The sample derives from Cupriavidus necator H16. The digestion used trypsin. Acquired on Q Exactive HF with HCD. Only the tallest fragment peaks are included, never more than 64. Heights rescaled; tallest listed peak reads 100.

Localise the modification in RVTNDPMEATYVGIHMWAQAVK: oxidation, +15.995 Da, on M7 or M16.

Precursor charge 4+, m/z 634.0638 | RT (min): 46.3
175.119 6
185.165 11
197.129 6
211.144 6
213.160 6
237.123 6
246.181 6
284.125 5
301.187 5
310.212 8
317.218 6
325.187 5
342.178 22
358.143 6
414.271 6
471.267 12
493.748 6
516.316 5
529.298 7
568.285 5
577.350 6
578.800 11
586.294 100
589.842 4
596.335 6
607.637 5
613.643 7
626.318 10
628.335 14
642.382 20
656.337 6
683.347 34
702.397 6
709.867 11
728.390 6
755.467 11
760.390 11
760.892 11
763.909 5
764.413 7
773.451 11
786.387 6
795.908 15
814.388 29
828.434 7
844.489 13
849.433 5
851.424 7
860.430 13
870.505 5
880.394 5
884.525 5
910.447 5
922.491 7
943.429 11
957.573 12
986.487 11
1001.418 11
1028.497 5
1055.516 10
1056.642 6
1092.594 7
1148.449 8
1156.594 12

Position of the modification: M16. Written out: RVTNDPMEATYVGIHM[Oxidation]WAQAVK. y11^2 at 628.335, y14^2 at 795.908 and b7 at 814.388 can be explained by M16 but not by M7.

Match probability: 99%
Peak assignments: y2 at 246.181, y3 at 317.218, b6^2 at 342.178, int PME at 358.143, b4 at 471.267, y8^2 at 493.748, y5 at 516.316, b5-18 at 568.285, y10^2 at 578.800, b5 at 586.294, y11-64^2 at 596.335, y11^2 at 628.335, b6 at 683.347, y6 at 702.397, y12^2 at 709.867, y13-64^2 at 728.390, y13^2 at 760.390, y13^2 iso1 at 760.892, y14-64^2 at 763.909, y14-64^2 iso1 at 764.413, y14^2 at 795.908, b7 at 814.388, y15-64^2 at 828.434, y7 at 849.433, y15-18^2 at 851.424, y15^2 at 860.430, y8-64 at 922.491, b8 at 943.429, y8 at 986.487, y10-64 at 1092.594, y10 at 1156.594
Probable second peptide in the scan: DVRDVADDDM[Oxidation]ILDIGPK (3+), giving y3 at 301.187, y4 at 414.271, y5 at 529.298, y6 at 642.382, b6 at 656.337, y7 at 755.467, b9 at 1001.418, b10 at 1148.449